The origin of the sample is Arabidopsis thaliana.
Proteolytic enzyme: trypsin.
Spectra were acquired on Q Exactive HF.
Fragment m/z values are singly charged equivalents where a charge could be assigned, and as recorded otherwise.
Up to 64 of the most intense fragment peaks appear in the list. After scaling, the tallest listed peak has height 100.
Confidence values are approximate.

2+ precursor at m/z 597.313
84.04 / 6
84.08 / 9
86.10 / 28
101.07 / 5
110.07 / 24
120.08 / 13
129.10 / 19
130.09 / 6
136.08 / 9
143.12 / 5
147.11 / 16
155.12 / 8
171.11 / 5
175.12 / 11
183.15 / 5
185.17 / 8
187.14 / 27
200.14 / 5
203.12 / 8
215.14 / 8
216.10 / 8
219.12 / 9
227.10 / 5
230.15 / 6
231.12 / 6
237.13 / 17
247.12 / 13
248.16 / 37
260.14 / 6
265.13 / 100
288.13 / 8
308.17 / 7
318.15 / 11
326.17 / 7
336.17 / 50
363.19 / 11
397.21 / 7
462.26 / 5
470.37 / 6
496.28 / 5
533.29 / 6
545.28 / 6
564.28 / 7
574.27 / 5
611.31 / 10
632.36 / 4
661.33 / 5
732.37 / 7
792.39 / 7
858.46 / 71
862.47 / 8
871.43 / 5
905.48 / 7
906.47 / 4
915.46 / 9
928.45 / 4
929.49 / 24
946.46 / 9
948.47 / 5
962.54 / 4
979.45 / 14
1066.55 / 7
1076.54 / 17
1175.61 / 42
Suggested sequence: (fo)-VHAPEVAVDTK (confidence 80%)
Labelled peaks: 265.13 = b2, 858.46 = y8, 336.17 = b3, 248.16 = y2, 929.49 = y9, 110.07 = imm(H), 129.10 = y1-H2O, 237.13 = a2, 147.11 = y1, 247.12 = b2-H2O, 363.19 = y3, 318.15 = b3-H2O, 611.31 = int. PEVAVD, 946.46 = b9, 84.08 = imm(K-NH3), 1066.55 = y10, 732.37 = b7, 308.17 = a3, 326.17 = int. PEV, 397.21 = int. APEV, 533.29 = y5, 84.04 = imm(E-H2O), 230.15 = y2-H2O, 130.09 = y1-NH3, 143.12 = int. VA-CO, 661.33 = b6, 462.26 = y4, 227.10 = int. PE, 171.11 = int. VA, 928.45 = b9-H2O, 632.36 = y6